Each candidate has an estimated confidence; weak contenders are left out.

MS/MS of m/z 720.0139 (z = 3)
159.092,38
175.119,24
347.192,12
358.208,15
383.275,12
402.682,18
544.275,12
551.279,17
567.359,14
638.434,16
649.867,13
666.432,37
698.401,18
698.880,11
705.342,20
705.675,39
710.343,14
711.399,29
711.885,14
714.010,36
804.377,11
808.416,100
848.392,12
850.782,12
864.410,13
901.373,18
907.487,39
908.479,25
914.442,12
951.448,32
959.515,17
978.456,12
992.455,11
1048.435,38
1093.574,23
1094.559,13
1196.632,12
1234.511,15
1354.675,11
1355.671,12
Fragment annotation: 175.119 is y1; 551.279 is y5; 808.416 is y8; 907.487 is y9; 1093.574 is y10; 1354.675 is y12; 864.410 is y15++; 951.448 is y17++; 402.682 is b7++; 804.377 is b14++; 992.455 is b18++; 901.373 is b8-NH3; 1048.435 is b9-NH3; 1234.511 is b10-NH3; 714.010 is p-H2O+++; 159.092 is imm(W); 1355.671 is y12 isotope
Peptide matches:
- [Carbamyl]-GRSSC[Carbamidomethyl]GRNFWVSGLSSTTR - 90%
Chemical formula: C88H140N32O30S | Monoisotopic mass: 2157.0134 Da | Share of listed intensity explained: 54% | Protein match: Scaffold attachment factor B1 (SAFB, Q15424) | Observed mass: 2157.020 Da

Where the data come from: Material from Homo sapiens was analysed. The sample: strain: U2OS; treatment: hydroxyurea; time: 24 h; extract: His10-SUMO-2 conjugate purification (denaturing). The digestion used trypsin. The method of fragmentation was HCD.